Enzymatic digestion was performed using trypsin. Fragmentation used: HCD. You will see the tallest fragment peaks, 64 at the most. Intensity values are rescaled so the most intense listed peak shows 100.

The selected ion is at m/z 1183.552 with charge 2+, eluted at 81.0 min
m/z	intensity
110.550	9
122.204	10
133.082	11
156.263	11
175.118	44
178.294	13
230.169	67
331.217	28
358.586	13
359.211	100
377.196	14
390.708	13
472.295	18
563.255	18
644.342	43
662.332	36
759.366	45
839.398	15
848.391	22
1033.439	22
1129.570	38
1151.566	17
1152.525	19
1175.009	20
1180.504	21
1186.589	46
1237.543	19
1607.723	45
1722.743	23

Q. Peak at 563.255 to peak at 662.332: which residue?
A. Difference 99.077, in line with valine (V) (residue mass 99.068).

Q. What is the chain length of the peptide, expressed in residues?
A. 20 residues long.

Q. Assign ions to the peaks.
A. 175.118 -> y(1)+; 230.169 -> tag ion; 331.217 -> a(1)+; 359.211 -> b(1)+; 377.196 -> y(3)+; 472.295 -> b(2)+; 563.255 -> y(5)+; 644.342 -> b(4)+; 662.332 -> y(6)+; 759.366 -> b(5)+; 848.391 -> y(8)+; 1033.439 -> b(7)+; 1129.570 -> y(11)+; 1180.504 -> b(8)+; 1186.589 -> y(12)+; 1237.543 -> b(9)+; 1607.723 -> y(15)+; 1722.743 -> y(16)+

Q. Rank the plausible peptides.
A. (tmt)-ELGDDC(cam)NFGPALGEVGEAMR
ID confidence: high
Next best: none found

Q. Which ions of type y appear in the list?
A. y1, y3, y5, y6, y8, y11, y12, y15 and y16.

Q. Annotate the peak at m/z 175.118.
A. Ion: y(1)+. m/z: 175.118. Corresponds to the last residue (R), charge 1+.

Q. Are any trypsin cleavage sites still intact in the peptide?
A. Missed sites: 0.

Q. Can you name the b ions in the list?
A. b1, b2, b4, b5, b7, b8 and b9.